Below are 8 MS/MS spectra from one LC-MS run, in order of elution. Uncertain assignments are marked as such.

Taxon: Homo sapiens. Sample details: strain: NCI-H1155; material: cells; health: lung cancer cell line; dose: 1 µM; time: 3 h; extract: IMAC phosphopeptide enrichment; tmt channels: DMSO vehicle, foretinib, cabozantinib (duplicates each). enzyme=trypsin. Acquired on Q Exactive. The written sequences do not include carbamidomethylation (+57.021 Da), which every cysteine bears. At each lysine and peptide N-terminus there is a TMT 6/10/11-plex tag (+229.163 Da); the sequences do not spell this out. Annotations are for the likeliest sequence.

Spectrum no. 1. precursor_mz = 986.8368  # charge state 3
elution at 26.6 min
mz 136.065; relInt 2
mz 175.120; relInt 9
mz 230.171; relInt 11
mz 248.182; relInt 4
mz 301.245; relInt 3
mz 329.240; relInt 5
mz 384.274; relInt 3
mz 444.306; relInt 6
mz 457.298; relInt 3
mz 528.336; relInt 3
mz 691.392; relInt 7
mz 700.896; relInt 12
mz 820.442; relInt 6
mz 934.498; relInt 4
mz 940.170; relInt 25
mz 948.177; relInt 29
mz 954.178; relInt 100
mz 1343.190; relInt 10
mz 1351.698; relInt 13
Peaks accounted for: {"y1+ +R": 175.120, "y3+ +LR": 444.306, "y10++": 700.896, "b1+ +V": 329.240, "b2+ +Q": 457.298, "b3+ +A": 528.336, "b5+ +YE": 820.442, "b21-H3PO4++": 1343.190, "a1+": 301.245, "whole tag": 230.171}
Putative peptide: VQAYEEPSVASS[Phospho]PNGKESDLRR picked at isotope +1
Conf.: 65%
Other possibilities: VQAYEEPS[Phospho]VASSPNGKESDLRR picked at isotope +1 (10%); VQAYEEPSVAS[Phospho]SPNGKESDLRR picked at isotope +1 (10%)
Too few site-determining ions to place the modification firmly.
Protein: Ribonucleases P/MRP protein subunit POP1 (POP1, Q99575); Taxon: Homo sapiens

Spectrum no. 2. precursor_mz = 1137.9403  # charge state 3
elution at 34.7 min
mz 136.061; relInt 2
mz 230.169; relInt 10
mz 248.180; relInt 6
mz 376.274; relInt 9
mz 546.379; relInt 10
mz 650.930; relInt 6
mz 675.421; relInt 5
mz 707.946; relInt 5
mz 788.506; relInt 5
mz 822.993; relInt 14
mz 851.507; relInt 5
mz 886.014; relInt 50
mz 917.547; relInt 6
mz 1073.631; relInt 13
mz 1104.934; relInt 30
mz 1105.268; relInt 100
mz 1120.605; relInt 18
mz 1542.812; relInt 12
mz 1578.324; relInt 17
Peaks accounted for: {"y1+ +K": 376.274, "y3+ +GL": 546.379, "y4+ +E": 675.421, "y5+ +L": 788.506, "y6+ +E": 917.547, "y8+ +GV": 1073.631, "y12+": 1542.812, "b5++": 650.930, "b6++ +N": 707.946, "b8++ +TE": 822.993, "b9++ +G": 851.507, "b10-H3PO4++": 886.014, "b14-H3PO4++": 1120.605, "whole tag": 230.169}
Putative peptide: KIKNENTEGS[Phospho]PQEDGVELEGLK picked at isotope +1
Conf.: 99%
Calculated mass: 3409.8153 Da; Protein: DNA topoisomerase 2-alpha (TOP2A, P11388); Taxon: Homo sapiens

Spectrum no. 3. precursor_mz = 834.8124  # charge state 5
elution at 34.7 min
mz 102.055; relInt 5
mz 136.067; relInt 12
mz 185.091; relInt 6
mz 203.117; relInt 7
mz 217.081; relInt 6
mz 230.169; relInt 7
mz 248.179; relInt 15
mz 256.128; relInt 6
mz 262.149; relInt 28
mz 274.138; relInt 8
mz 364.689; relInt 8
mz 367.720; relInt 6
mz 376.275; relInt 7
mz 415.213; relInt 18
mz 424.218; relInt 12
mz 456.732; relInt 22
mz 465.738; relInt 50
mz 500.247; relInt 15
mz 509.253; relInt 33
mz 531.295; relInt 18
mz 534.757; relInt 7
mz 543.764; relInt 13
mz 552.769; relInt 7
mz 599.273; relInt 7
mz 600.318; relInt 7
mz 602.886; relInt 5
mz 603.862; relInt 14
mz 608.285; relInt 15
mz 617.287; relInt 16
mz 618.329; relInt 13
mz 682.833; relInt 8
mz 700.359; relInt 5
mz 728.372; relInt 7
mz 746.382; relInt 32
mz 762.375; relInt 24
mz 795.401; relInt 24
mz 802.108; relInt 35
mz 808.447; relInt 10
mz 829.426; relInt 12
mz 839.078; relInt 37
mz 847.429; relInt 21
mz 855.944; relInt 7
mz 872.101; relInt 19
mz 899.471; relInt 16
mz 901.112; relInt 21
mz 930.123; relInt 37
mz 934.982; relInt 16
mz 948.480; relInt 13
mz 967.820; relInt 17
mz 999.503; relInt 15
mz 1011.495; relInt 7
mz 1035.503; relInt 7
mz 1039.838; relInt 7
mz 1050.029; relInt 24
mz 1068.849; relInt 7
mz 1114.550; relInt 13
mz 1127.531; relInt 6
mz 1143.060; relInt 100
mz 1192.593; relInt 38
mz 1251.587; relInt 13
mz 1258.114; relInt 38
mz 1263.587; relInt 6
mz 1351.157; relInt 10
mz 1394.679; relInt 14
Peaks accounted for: {"y2+ +SR": 262.149, "y4++ +KD": 367.720, "y6++ +KD": 603.862, "y11++": 855.944, "y12++ +S": 899.471, "y13++ +A": 934.982, "y14++ +E": 999.503, "y15++ +T": 1050.029, "y15+++": 700.359, "y16++ +E": 1114.550, "y17++ +G": 1143.060, "y17+++": 762.375, "y18++ +V": 1192.593, "y18+++": 795.401, "b3+ +ETA": 531.295, "b4+ +S": 618.329, "b5+ +Q": 746.382, "b6+ +T": 847.429, "b7+ +T": 948.480, "b8+ +S": 1035.503, "b10+ +SE": 1251.587, "b4-H2O+": 600.318, "b5-H2O+": 728.372, "b6-H2O+": 829.426, "int SE": 217.081, "int SSV-H2O": 256.128, "int SSV": 274.138, "Imm-E": 102.055, "whole tag": 230.169}
Putative peptide: ETASQTTSSEISSVM[Oxidation]VGETEASSSSQDKDKDSR picked at isotope +2
Conf.: 99%
Calculated mass: 4167.0217 Da; Protein: Serine/threonine-protein phosphatase 4 regulatory subunit 2 (PPP4R2, Q9NY27); Taxon: Homo sapiens

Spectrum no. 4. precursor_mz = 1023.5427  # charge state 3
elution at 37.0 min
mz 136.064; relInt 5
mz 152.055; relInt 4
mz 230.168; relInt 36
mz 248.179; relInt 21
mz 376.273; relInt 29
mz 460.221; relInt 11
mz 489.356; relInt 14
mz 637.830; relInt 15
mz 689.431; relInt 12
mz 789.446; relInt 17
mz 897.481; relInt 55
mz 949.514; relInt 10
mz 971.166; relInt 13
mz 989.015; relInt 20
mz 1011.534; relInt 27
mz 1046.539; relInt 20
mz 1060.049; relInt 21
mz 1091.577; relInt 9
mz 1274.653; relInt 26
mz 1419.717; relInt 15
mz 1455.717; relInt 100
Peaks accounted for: {"y1+ +K": 376.273, "y2+ +I": 489.356, "y4+ +AE": 689.431, "y6+ +ME": 949.514, "y10++": 789.446, "y12++ +SE": 897.481, "y14++ +ID": 1011.534, "b2+ +DD": 460.221, "b5+ +NKD": 1046.539, "b7+ +ID": 1274.653, "b7++": 637.830, "b11++": 989.015, "b13++ +AA": 1060.049, "whole tag": 230.168}
Putative peptide: DDNKDIDSEKEAAMEAEIK picked at isotope +1
Conf.: 99%
Calculated mass: 3066.6202 Da; Protein: Transcription elongation regulator 1 (TCERG1, O14776); Taxon: Homo sapiens

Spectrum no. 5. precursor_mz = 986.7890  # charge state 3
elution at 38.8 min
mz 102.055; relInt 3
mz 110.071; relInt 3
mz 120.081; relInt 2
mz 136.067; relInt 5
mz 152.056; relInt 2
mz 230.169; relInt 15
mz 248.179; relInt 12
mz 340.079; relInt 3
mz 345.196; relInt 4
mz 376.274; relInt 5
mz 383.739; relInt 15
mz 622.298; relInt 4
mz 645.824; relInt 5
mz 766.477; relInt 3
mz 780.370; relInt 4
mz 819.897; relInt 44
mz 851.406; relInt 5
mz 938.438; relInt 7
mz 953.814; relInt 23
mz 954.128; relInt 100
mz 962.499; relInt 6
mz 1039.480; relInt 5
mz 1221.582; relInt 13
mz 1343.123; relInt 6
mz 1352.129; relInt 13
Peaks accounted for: {"y4+": 766.477, "y4++": 383.739, "y12++": 819.897, "b1+ +D": 345.196, "b3+ +YN": 622.298, "b5+ +AS": 780.370, "b6+ +A": 851.406, "b7+ +S": 938.438, "b8+ +T": 1039.480, "b10-H3PO4+": 1221.582, "b21-H3PO4++": 1343.123, "Imm-E": 102.055, "Imm-F": 120.081, "whole tag": 230.169}
Putative peptide: DYNASASTIS[Phospho]PPSSMEEDKFSR picked at isotope +1
Conf.: 90%
Calculated mass: 2956.3567 Da; Protein: Microtubule-associated protein 1B (MAP1B, P46821); Taxon: Homo sapiens

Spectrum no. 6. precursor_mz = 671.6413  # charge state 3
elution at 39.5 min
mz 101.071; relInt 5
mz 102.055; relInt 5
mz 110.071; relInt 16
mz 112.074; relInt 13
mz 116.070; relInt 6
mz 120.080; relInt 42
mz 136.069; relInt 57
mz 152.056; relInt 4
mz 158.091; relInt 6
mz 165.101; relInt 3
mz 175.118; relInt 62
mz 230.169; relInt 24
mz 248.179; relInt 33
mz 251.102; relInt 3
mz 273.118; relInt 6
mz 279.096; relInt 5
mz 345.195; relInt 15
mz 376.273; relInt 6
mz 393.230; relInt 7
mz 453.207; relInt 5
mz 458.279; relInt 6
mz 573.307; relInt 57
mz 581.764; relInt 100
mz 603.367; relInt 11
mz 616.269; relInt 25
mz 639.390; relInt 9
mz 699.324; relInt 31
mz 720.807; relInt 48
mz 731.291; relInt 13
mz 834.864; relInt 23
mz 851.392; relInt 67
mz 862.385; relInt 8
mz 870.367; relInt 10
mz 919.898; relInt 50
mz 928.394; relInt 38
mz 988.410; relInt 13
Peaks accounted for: {"y1+ +R": 175.118, "y3+ +YD": 453.207, "y4+ +Y": 616.269, "y5+ +D": 731.291, "y8++ +FQR": 581.764, "y10++ +YD": 720.807, "y12++ +LD": 834.864, "b1+ +D": 345.195, "b2+ +L": 458.279, "b3+ +D": 573.307, "b5+ +YD": 851.392, "b9++": 699.324, "b11++ +YY": 862.385, "b12++ +D": 919.898, "y1-NH3+": 158.091, "y2-NH3+": 273.118, "y6-NH3+": 870.367, "int DY-CO": 251.102, "int DY": 279.096, "Imm-Q": 101.071, "Imm-F": 120.080, "whole tag": 230.169}
Putative peptide: DLDYDFQRDYYDR
Conf.: 99%
Calculated mass: 2011.9115 Da; Protein: Heterogeneous nuclear ribonucleoproteins C1/C2 (HNRNPC, P07910); Taxon: Homo sapiens

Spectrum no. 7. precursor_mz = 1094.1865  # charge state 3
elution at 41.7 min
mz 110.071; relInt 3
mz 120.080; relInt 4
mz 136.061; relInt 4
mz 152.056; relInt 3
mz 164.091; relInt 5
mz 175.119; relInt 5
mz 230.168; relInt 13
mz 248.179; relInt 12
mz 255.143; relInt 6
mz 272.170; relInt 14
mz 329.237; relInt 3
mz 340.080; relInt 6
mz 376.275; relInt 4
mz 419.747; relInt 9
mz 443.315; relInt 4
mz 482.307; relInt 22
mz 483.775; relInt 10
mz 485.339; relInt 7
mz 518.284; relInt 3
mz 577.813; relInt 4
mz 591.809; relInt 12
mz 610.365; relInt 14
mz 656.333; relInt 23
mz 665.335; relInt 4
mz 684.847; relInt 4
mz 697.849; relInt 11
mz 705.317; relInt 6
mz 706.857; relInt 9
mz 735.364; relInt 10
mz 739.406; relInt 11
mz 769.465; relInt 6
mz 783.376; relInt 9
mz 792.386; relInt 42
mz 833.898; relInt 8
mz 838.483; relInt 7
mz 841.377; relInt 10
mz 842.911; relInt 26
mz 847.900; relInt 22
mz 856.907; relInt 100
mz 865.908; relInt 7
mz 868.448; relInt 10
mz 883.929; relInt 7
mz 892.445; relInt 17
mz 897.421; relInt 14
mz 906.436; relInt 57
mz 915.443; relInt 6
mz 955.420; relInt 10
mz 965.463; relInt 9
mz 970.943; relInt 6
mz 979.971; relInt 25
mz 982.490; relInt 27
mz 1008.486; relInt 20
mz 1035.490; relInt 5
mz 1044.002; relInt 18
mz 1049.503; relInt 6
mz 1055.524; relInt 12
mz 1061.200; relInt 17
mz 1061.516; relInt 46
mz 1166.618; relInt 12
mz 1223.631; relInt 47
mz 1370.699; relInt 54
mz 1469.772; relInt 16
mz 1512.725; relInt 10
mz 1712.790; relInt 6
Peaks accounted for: {"y1+ +R": 175.119, "y2+ +P": 272.170, "y4+ +PL": 482.307, "y5+ +Q": 610.365, "y6+ +E": 739.406, "y7+ +E": 868.448, "y8+ +N": 982.490, "y10+ +AL": 1166.618, "y11+ +G": 1223.631, "y12+ +F": 1370.699, "y13+ +V": 1469.772, "b1+ +V": 329.237, "b2+ +R": 485.339, "b4+ +HF": 769.465, "b9++": 705.317, "b12++ +TGN": 841.377, "y2-NH3+": 255.143, "y8-NH3+": 965.463, "b5-H3PO4+": 838.483, "b5-H3PO4++": 419.747, "b6-H3PO4++": 483.775, "b8-H3PO4++": 591.809, "b9-H3PO4++": 656.333, "b10-H3PO4++": 706.857, "b11-H3PO4++": 735.364, "b12-H3PO4++": 792.386, "b13-H3PO4++": 856.907, "b14-H3PO4++": 906.436, "b15-H3PO4++": 979.971, "b16-H3PO4++": 1008.486, "b17-H3PO4++": 1044.002, "parent-H3PO4+++": 1061.200, "Imm-H": 110.071, "Imm-F": 120.080, "whole tag": 230.168}
Putative peptide: VRHFS[Phospho]QSEETGNEVFGALNEEQPLPR picked at isotope +1
Conf.: 99%
Calculated mass: 3278.5560 Da; Protein: Ral GTPase-activating protein subunit alpha-1 (RALGAPA1, Q6GYQ0); Taxon: Homo sapiens

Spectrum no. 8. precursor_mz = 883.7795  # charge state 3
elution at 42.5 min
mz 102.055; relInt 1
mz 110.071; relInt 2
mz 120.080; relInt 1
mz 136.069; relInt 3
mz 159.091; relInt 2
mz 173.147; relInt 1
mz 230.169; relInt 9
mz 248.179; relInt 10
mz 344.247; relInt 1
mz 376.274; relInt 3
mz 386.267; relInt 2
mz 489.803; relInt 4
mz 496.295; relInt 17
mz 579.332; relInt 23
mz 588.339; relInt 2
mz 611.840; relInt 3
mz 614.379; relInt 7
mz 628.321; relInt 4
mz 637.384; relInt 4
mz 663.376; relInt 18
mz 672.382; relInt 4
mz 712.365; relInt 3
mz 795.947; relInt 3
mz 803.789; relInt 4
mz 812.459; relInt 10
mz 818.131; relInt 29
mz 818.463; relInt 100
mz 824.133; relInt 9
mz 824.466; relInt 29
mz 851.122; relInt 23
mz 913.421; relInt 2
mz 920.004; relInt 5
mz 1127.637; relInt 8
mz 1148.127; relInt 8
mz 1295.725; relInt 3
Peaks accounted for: {"y1+ +K": 376.274, "y4+ +GFG": 637.384, "y7++ +PTR": 496.295, "y9++ +PS[Phospho]": 628.321, "y11++ +PA": 712.365, "b1+ +R": 386.267, "b3+ +ID": 614.379, "y9-H3PO4++": 579.332, "y11-H3PO4++": 663.376, "b8-H3PO4+": 1127.637, "b10-H3PO4+": 1295.725, "Imm-F": 120.080, "whole tag": 230.169}
Putative peptide: RIDFTPVS[Phospho]PAPS[Phospho]PTRGFGK picked at isotope +1
Conf.: 60%
Other possibilities: RIDFT[Phospho]PVSPAPS[Phospho]PTRGFGK picked at isotope +1 (30%)
Too few site-determining ions to place the modification firmly.
Protein: PABIR family member 2 (PABIR2, Q7Z309); Taxon: Homo sapiens